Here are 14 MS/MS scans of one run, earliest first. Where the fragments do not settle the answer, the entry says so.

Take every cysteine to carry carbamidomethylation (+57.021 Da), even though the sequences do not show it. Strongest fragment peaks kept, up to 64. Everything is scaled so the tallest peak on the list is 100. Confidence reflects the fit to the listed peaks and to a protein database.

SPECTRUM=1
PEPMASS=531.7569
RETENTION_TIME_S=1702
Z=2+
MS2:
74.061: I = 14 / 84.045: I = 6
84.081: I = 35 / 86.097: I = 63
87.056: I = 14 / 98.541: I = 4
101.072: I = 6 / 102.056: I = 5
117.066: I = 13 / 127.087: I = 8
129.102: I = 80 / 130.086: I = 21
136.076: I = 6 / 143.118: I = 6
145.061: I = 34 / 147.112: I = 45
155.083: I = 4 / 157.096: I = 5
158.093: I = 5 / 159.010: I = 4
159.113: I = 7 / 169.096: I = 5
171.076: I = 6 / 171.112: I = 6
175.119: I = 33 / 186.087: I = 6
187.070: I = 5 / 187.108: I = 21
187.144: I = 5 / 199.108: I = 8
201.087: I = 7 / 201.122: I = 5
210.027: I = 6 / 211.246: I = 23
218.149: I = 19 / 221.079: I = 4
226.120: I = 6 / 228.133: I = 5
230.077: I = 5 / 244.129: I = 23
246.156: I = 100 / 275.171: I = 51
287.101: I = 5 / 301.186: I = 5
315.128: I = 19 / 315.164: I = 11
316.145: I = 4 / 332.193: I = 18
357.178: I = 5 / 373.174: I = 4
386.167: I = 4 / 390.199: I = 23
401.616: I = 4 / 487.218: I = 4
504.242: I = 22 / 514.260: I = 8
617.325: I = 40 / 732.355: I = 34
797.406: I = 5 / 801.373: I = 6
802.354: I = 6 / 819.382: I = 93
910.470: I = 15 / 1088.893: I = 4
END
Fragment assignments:
147.11: y1 +K
218.15: y2 +A
275.17: y3 +G
390.20: y4 +D
504.24: y5 +N
617.33: y6 +L
732.36: y7 +D
819.38: y8 +S
145.06: b2 +SG
244.13: b3 +V
129.10: y1-18
130.09: y1-17
201.12: y2-17
373.17: y4-17
487.22: y5-17
801.37: y8-18
802.35: y8-17
226.12: b3-18
117.07: a2
157.10: int. GV
159.11: int. VS-28
169.10: int. VS-18
187.11: int. VS
228.13: int. LN
230.08: int. ND
287.10: int. NDG
84.08: immonium K-17
86.10: immonium L/I
87.06: immonium N
Best match: SGVSDLNDGAK 0.99
Mods: none; Calculated mass: 1061.4989 Da; Bond coverage: 9 of 10

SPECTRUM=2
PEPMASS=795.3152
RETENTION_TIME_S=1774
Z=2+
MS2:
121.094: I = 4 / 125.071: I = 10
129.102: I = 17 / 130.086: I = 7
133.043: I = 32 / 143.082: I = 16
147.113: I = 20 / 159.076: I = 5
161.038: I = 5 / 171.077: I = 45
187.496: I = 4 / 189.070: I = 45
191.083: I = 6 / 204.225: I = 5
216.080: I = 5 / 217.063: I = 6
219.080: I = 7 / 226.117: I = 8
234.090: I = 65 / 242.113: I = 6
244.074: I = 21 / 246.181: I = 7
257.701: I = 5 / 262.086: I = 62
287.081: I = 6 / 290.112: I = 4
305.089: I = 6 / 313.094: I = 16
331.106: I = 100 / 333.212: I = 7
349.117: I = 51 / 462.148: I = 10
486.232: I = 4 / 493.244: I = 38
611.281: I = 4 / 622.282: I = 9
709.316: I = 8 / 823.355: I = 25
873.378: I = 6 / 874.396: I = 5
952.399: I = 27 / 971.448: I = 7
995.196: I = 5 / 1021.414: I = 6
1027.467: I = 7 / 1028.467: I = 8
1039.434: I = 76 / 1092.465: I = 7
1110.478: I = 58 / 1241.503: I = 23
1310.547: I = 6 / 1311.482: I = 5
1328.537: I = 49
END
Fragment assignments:
147.11: y1 +K
246.18: y2 +V
333.21: y3 +S
493.24: y4 +C
622.28: y5 +E
709.32: y6 +S
823.36: y7 +N
952.40: y8 +E
1039.43: y9 +S
1110.48: y10 +A
1241.50: y11 +M
1328.54: y12 +S
262.09: b2 +CT
349.12: b3 +S
129.10: y1-18
130.09: y1-17
1021.41: y9-18
1092.47: y10-18
1310.55: y12-18
244.07: b2-18
331.11: b3-18
462.15: b4-18
133.04: a1
234.09: a2
159.08: int. AS
191.08: int. SM-28
219.08: int. SM
Best match: CTSMASENSECSVK 0.99
Mods: only the fixed ones; Calculated mass: 1588.6167 Da; Bond coverage: 12 of 13

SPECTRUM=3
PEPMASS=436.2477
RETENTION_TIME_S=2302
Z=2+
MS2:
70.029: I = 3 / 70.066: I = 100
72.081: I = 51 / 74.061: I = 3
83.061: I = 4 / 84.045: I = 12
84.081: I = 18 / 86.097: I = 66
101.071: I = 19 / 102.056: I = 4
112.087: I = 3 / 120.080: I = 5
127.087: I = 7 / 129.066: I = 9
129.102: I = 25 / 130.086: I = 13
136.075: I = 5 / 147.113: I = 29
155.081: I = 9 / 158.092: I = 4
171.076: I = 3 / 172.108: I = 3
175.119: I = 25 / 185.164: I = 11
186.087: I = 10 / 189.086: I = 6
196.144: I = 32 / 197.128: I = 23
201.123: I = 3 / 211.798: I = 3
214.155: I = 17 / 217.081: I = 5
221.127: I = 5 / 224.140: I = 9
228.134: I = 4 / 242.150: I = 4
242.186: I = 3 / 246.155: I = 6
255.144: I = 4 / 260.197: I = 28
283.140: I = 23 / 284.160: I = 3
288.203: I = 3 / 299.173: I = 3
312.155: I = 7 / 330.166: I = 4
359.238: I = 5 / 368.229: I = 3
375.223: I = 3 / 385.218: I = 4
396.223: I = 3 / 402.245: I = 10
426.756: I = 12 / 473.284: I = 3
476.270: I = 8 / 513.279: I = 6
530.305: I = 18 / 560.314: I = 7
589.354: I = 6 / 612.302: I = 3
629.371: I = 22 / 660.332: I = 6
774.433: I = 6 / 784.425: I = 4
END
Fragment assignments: no assignments
Best match: none found

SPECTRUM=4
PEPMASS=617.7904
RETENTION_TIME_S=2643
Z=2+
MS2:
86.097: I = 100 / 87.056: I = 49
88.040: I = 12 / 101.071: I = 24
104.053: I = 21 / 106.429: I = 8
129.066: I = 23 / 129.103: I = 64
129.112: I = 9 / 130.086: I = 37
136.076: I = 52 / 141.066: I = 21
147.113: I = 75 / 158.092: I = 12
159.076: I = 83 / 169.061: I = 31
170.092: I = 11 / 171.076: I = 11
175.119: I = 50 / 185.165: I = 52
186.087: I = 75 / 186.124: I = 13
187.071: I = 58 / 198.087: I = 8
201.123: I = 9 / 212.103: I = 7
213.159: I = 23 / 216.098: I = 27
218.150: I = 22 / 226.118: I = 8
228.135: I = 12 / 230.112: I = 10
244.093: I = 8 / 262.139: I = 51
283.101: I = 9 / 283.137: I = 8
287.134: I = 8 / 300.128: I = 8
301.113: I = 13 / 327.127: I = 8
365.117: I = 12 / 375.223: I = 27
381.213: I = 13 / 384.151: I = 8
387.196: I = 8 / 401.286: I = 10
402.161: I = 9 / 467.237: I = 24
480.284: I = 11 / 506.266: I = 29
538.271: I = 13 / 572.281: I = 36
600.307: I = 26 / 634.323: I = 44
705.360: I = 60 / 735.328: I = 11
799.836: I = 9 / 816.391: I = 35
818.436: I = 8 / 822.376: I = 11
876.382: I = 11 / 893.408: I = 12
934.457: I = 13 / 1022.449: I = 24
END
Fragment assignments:
147.11: y1 +K
262.14: y2 +D
375.22: y3 +L
506.27: y4 +M
634.32: y6 +GA
705.36: y7 +A
934.46: y9 +TQ
187.07: b2 +DA
301.11: b3 +N
402.16: b4 +T
129.10: y1-18
130.09: y1-17
816.39: y8-17
169.06: b2-18
283.10: b3-18
384.15: b4-18
88.04: a1
159.08: a2
129.07: int. AG
158.09: int. AN-28
186.09: int. AN
198.09: int. NT-18
212.10: int. TQ-18
216.10: int. NT
230.11: int. TQ
287.13: int. ANT
86.10: immonium L/I
87.06: immonium N
101.07: immonium Q
104.05: immonium M
Best match: DANTQAGAMLDK 0.99
Mods: none; Calculated mass: 1233.5660 Da; Bond coverage: 9 of 11

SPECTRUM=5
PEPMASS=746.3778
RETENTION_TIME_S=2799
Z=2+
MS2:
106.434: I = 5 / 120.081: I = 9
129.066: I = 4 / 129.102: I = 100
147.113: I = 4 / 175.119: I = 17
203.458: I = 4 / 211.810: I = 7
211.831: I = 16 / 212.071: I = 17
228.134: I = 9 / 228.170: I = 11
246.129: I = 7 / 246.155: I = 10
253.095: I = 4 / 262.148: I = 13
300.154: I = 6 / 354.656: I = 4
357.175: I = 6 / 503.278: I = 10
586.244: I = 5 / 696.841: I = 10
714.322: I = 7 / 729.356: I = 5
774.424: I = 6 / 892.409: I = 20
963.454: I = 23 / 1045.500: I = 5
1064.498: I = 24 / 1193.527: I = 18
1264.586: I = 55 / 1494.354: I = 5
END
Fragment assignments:
175.12: y1 +R
246.16: y2 +A
892.41: y8
963.45: y9 +A
1064.50: y10 +T
1264.59: y12 +AE
696.84: y13^2 +K
228.17: b2 +VK
Best match: VKAETASVMAEEAR 0.99
Mods: none; Calculated mass: 1490.7399 Da; Bond coverage: 7 of 13

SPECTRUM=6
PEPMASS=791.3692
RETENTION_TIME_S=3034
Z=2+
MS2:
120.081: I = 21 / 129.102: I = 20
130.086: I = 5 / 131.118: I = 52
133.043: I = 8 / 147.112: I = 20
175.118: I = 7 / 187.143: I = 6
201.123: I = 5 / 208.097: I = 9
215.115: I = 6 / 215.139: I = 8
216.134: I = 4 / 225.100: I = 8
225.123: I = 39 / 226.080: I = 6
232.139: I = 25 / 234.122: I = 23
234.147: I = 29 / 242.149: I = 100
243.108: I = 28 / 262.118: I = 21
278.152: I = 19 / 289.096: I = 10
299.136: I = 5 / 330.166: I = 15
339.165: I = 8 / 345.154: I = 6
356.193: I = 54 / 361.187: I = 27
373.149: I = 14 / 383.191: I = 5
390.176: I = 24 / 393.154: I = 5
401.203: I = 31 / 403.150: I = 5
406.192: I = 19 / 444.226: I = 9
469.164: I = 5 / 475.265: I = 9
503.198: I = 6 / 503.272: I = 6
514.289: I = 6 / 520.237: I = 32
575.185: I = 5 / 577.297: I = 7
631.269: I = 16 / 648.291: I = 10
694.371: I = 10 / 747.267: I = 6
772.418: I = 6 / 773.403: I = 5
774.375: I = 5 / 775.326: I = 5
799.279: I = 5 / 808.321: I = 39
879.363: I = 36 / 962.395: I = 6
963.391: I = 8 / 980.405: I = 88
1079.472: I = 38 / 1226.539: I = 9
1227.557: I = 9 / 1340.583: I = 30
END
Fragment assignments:
147.11: y1 +K
234.15: y2 +S
406.19: y4 +GD
520.24: y5 +N
648.29: y6 +Q
808.32: y7 +C
879.36: y8 +A
980.41: y9 +T
1079.47: y10 +V
1226.54: y11 +F
1340.58: y12 +N
242.15: b2 +IQ
356.19: b3 +N
129.10: y1-18
130.09: y1-17
216.13: y2-18
631.27: y6-17
962.40: y9-18
963.39: y9-17
225.12: b2-17
339.17: b3-17
201.12: int. VT
215.12: int. QN-28
234.12: int. NF-28
243.11: int. QN
262.12: int. NF
289.10: int. CQ
361.19: int. NFV
390.18: int. QNF
120.08: immonium F
133.04: immonium C(cam)
Best match: IQNFVTACQNGDSK 0.99
Mods: only the fixed ones; Calculated mass: 1580.7253 Da; Bond coverage: 11 of 13

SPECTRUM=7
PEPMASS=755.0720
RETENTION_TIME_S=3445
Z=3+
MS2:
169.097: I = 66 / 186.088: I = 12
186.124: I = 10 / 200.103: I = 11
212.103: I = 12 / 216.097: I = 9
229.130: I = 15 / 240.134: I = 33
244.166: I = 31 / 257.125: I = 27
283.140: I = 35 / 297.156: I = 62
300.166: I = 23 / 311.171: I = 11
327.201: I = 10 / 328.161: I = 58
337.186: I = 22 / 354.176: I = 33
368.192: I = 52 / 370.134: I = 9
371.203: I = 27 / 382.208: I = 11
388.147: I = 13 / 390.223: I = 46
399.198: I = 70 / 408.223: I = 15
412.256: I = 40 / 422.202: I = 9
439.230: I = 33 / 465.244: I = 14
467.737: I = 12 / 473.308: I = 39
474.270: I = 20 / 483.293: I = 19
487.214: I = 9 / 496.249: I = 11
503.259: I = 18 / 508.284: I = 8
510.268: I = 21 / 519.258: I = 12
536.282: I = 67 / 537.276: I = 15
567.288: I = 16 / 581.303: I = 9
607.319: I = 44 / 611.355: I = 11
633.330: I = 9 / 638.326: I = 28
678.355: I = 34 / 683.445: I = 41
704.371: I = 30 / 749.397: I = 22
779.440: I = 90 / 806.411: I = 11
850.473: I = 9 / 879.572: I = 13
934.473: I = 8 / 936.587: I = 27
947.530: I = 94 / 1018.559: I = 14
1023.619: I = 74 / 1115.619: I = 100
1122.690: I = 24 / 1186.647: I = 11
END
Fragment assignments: no assignments
Best match: unassigned

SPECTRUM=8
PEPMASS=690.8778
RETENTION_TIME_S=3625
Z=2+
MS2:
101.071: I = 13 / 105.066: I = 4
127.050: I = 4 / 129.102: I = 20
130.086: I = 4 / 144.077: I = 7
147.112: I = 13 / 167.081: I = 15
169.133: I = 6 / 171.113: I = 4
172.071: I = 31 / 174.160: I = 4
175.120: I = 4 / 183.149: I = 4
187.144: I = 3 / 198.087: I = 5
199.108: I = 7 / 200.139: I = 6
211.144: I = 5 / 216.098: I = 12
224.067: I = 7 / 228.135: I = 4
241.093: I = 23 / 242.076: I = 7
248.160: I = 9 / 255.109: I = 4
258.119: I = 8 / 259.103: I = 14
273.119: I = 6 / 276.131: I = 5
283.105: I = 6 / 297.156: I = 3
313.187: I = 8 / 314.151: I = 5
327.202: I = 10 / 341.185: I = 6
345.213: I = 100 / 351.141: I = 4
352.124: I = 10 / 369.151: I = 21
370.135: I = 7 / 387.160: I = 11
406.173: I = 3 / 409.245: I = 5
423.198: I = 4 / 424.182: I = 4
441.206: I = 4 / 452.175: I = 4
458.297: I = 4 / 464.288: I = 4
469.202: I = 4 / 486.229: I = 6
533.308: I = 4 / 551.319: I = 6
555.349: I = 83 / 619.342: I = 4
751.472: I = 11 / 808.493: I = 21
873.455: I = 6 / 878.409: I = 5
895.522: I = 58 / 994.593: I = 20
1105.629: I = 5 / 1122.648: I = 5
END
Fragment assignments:
147.11: y1 +K
248.16: y2 +T
345.21: y3 +P
458.30: y4 +L
555.35: y5 +P
751.47: y7 +PV
808.49: y8 +G
895.52: y9 +S
994.59: y10 +V
1122.65: y11 +Q
172.07: b2 +NG
259.10: b3 +S
387.16: b4 +Q
486.23: b5 +V
129.10: y1-18
130.09: y1-17
327.20: y3-18
1105.63: y11-17
241.09: b3-18
242.08: b3-17
369.15: b4-18
370.14: b4-17
469.20: b5-17
144.08: a2
171.11: int. PT-28
183.15: int. PL-28
198.09: int. SQ-18
199.11: int. PT
200.14: int. QV-28
211.14: int. PL
216.10: int. SQ
228.14: int. QV
255.11: int. GSQ-18
273.12: int. GSQ
409.25: int. PLPT
101.07: immonium Q
Best match: NGSQVSGPVPLPTK 0.99
Mods: none; Calculated mass: 1379.7409 Da; Bond coverage: 11 of 13

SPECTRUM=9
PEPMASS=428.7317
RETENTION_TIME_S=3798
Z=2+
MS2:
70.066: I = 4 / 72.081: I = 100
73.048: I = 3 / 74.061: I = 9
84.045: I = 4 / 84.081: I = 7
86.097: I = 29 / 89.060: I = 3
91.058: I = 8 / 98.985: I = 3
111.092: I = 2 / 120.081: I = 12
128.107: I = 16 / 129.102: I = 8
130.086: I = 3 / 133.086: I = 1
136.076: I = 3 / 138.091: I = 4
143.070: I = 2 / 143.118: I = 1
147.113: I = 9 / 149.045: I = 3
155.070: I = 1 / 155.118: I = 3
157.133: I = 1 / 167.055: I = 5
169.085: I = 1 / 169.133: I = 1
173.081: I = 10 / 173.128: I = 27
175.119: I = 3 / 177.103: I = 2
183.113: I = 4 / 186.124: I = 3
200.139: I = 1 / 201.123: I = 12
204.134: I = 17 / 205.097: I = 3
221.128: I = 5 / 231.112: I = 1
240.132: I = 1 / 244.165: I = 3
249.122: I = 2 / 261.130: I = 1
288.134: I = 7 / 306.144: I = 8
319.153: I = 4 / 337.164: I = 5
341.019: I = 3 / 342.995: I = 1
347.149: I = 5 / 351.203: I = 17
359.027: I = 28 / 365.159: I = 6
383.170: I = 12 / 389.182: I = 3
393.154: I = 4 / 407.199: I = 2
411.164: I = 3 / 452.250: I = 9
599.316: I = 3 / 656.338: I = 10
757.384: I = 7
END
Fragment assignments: no assignments
Best match: no peptide assigned

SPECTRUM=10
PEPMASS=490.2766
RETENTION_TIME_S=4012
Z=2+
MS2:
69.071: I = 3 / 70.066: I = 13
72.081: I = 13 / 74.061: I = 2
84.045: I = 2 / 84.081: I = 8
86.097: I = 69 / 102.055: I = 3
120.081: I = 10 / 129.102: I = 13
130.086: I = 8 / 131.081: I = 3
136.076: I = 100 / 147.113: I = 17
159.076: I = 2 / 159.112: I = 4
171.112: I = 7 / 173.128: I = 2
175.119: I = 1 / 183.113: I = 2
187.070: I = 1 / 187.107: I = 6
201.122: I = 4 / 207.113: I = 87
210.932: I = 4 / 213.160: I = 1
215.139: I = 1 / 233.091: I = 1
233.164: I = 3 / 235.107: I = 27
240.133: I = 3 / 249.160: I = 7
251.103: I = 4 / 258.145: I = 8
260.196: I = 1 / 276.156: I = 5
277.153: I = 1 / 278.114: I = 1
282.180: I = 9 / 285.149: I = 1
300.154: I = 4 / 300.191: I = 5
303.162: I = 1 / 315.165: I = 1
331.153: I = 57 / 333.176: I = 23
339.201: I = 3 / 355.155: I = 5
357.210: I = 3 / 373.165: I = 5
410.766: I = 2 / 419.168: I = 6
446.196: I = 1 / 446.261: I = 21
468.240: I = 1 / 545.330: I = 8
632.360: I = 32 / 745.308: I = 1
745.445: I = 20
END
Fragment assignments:
147.11: y1 +K
276.16: y2 +E
333.18: y3 +G
446.26: y4 +L
545.33: y5 +V
632.36: y6 +S
745.45: y7 +I
235.11: b2 +AY
129.10: y1-18
130.09: y1-17
258.15: y2-18
315.17: y3-18
207.11: a2
159.08: int. GE-28
159.11: int. SV-28
171.11: int. LG
173.13: int. IS-28
183.11: int. IS-18
187.07: int. GE
187.11: int. SV
201.12: int. IS
213.16: int. VL
249.16: int. YI-28
277.15: int. YI
282.18: int. ISV-18
300.15: int. LGE
300.19: int. ISV
357.21: int. SVLG
72.08: immonium V
84.05: immonium E-18
84.08: immonium K-17
86.10: immonium L/I
102.06: immonium E
136.08: immonium Y
Best match: AYISVLGEK 0.99
Mods: none; Calculated mass: 978.5386 Da; Bond coverage: 7 of 8

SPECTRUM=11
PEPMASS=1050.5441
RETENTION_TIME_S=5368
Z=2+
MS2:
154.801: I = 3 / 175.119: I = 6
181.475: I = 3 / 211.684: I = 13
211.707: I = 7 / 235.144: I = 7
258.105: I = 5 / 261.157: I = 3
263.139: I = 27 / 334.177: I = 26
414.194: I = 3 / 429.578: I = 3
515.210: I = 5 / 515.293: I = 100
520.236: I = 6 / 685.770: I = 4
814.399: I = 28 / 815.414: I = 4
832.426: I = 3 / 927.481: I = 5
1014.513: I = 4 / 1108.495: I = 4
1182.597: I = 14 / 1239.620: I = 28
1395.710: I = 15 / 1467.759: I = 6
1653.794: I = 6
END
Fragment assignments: no assignments
Best match: no confident match

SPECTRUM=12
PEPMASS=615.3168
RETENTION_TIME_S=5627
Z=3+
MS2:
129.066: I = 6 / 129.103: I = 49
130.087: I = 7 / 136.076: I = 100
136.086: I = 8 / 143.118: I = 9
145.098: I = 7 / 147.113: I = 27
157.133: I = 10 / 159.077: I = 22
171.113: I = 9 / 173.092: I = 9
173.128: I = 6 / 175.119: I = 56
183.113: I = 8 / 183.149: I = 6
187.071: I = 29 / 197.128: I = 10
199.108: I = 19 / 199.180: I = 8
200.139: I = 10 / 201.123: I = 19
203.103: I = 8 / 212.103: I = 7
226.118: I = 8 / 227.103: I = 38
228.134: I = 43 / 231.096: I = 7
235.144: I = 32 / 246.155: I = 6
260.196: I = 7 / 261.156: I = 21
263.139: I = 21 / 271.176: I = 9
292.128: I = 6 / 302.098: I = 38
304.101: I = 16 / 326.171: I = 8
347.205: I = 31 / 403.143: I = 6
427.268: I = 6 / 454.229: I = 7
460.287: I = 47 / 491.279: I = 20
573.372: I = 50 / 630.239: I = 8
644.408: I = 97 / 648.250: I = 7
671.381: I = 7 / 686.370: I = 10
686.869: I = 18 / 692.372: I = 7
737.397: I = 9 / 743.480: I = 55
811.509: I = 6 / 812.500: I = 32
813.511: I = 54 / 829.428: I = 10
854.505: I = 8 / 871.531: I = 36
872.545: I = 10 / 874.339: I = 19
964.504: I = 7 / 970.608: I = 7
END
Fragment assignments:
175.12: y1 +R
246.16: y2 +A
347.21: y3 +T
460.29: y4 +L
573.37: y5 +I
644.41: y6 +A
743.48: y7 +V
871.53: y8 +Q
970.61: y9 +V
231.10: b2 +TE
403.14: b4 +GD
648.25: b7 +TGS
874.34: b9 +PE
854.51: y8-17
427.27: y8-18^2
630.24: b7-18
203.10: a2
302.10: int. EGD
326.17: int. PEV
454.23: int. PEVQ
Best match: TEGDTGSPEVQVAILTAR 0.99
Mods: none; Calculated mass: 1842.9323 Da; Bond coverage: 12 of 17

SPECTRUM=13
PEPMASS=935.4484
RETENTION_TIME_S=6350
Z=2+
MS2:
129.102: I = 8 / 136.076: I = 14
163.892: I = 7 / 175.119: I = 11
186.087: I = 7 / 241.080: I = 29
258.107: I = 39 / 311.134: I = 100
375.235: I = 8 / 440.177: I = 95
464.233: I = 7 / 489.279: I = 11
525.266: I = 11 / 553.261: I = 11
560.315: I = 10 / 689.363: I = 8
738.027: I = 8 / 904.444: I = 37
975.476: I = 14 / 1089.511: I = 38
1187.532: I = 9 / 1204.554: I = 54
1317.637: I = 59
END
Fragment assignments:
175.12: y1 +R
1204.55: y11
1317.64: y12 +L
311.13: b3 +(pyro)-QAQ
440.18: b4 +E
553.26: b5 +I
1187.53: y11-17
525.27: a5
186.09: int. AN
258.11: int. QE
Best match: (pyro)-QAQEILDSATNEANNLR 0.90
Mods: cyclisation to pyroglutamate on the N-terminus; Calculated mass: 1868.8864 Da; Bond coverage: 5 of 16

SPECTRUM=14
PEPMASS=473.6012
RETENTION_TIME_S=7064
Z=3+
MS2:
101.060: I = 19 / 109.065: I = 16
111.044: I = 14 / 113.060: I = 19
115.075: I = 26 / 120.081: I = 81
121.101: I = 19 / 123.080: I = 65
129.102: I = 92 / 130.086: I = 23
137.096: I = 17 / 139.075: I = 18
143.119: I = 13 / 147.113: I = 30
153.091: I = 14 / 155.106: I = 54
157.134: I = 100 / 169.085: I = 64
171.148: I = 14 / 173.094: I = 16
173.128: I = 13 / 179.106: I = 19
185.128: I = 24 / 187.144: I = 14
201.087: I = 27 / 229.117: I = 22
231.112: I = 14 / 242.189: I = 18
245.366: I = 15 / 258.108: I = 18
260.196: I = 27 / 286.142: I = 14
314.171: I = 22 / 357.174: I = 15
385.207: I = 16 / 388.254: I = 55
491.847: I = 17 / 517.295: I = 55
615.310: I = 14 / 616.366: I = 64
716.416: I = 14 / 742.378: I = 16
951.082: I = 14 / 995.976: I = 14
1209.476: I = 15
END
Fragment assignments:
147.11: y1 +K
260.20: y2 +L
388.25: y4 +GA
517.30: y5 +E
616.37: y6 +V
185.13: b2 +AI
314.17: b3 +E
385.21: b4 +A
129.10: y1-18
130.09: y1-17
615.31: b6-18
157.13: a2
201.09: int. EA
229.12: int. VE
258.11: int. EGA
286.14: int. VEG
357.17: int. VEGA
120.08: immonium F
Best match: AIEAFTAVVEGALK 0.99
Mods: none; Calculated mass: 1417.7817 Da; Bond coverage: 8 of 13

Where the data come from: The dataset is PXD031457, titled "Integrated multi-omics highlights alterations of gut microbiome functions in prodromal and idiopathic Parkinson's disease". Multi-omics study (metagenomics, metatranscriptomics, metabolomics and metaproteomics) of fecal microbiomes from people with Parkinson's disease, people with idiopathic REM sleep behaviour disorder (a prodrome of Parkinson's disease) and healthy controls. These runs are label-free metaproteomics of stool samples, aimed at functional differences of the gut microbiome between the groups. Digestion protease: trypsin. Measurements were performed with Q Exactive HF as the instrument.